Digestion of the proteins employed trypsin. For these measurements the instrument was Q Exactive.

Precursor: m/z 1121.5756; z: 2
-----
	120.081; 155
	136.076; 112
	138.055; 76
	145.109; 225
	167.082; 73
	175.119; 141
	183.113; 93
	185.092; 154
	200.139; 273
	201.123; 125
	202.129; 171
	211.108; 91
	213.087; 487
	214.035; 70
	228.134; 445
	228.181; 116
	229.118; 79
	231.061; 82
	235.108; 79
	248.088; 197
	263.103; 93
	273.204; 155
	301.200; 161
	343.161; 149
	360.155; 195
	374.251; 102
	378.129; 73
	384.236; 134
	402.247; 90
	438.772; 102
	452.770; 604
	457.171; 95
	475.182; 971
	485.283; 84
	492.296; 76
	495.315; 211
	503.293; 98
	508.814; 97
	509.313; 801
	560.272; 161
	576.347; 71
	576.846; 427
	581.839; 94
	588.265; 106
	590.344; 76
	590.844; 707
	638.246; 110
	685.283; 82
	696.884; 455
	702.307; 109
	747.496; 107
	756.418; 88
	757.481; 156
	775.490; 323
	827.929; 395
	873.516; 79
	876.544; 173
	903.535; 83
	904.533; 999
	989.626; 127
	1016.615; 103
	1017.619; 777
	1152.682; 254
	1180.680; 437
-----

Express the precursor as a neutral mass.
2241.137 Da, which is the difference m/z − 1.00728 multiplied by 2.

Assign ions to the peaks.
248.088 is y2 +ND; 202.129 is b1 +(itraq4)-G; 301.200 is b2 +V; 402.247 is b3 +T; 503.293 is b4 +T; 775.490 is b5 +K(itraq4); 904.533 is b6 +E; 1017.619 is b7 +L; 1180.680 is b8 +Y; 590.844 is b8++; 696.884 is b10++ +PD; 827.929 is b12++ +FD; 231.061 is y2-NH3; 343.161 is y3-H2O; 384.236 is b3-H2O; 485.283 is b4-H2O; 757.481 is b5-H2O; 581.839 is b8-H2O++; 273.204 is a2; 374.251 is a3; 747.496 is a5; 876.544 is a6; 989.626 is a7; 1152.682 is a8; 183.113 is internal VT-H2O; 185.092 is internal PD-CO; 200.139 is internal LN-CO; 201.123 is internal VT; 213.087 is internal PD; 228.134 is internal LN; 229.118 is internal DL; 235.108 is internal DF-CO; 263.103 is internal DF; 360.155 is internal PDF; 378.129 is internal DFD; 475.182 is internal PDFD; 588.265 is internal PDFDL; 702.307 is internal PDFDLN; 120.081 is imm(F); 136.076 is imm(Y); 145.109 is tag ion

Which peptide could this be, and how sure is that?
(itraq4)-GVTTK(itraq4)ELYPDFDLNLND [very strong, 99%]

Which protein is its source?
DNA repair protein SWI5 homolog (Swi5, Q8K3D3), residues 73 to 89.

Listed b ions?
b1, b2, b3, b4, b5, b6, b7, b8, b10 and b12.